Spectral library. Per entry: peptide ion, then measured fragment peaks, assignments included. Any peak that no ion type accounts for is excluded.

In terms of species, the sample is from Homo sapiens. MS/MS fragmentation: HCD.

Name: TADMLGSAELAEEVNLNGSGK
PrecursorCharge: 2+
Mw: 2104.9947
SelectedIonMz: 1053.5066
mz: [173.092,288.120,348.188,419.161,462.230,514.230,571.258,575.317,658.289,671.333,672.327,689.362,788.430,858.373,876.377,917.468,1046.522,1117.548,1230.641,1359.679,1430.721,1517.744,1518.744,1574.781]
h: [9,87,40,11,19,13,17,13,13,10,14,81,33,13,14,54,72,100,41,58,40,32,35,83]
ann: ["b2","b3","y4","b4","y5","b5-H2O","b6-H2O","y6","b7-H2O","y13-H2O²⁺","y7-NH3","y7","y8","b9-H2O","b9","y9","y10","y11","y12","y13","y14","y15","y15 13C","y16"]
Estimated probability: 99%

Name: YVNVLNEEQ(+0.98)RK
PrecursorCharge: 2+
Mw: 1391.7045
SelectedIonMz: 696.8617
mz: [129.103,130.087,136.076,147.113,235.144,263.139,303.213,313.187,327.203,377.183,432.263,448.255,459.238,476.252,561.301,565.799,615.321,690.355,787.372,804.383,900.451,917.470,1016.542,1130.582]
h: [29,13,100,12,95,30,9,4,10,45,8,5,2,4,5,3,3,4,5,29,4,31,13,21]
ann: ["y1-H2O","y1-NH3","imm Y","y1","a2","b2","y2","internal-VNV","internal-NVL","b3","y3","a4","y7²⁺","b4","y4","y9²⁺","y10²⁺","y5","y6-NH3","y6","y7-NH3","y7","y8","y9"]
Estimated probability: 99%

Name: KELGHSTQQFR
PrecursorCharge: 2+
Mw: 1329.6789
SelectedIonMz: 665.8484
mz: [101.071,101.108,110.072,120.081,158.093,167.093,175.120,195.088,225.098,240.135,241.118,258.147,308.172,322.188,353.219,371.230,395.205,428.252,443.226,450.247,452.225,471.729,480.738,528.276,537.277,565.310,578.308,592.795,601.802,652.338,656.843,657.336,679.354,753.388,766.386,903.444,960.466,1073.550,1156.570,1202.593]
h: [4,13,21,3,6,4,39,11,4,45,3,15,15,13,18,28,3,11,3,5,42,5,23,22,98,35,13,33,64,5,82,91,36,4,100,52,99,67,10,33]
ann: ["imm Q","a1","imm H","imm F","y1-NH3","internal-GH-CO","y1","internal-GH","internal-HS","b2-H2O","b2-NH3","b2","internal-LGH","y2","b3-H2O","b3","internal-LGHS","b4","y7-H2O²⁺","y3","y7²⁺","y8-H2O²⁺","y8²⁺","y9-H2O²⁺","y9²⁺","b5","y4","y10-H2O²⁺","y10²⁺","b6","prec-H2O²⁺","prec-NH3²⁺","y5","b7","y6","y7","y8","y9","b10","y10"]
Estimated probability: 99%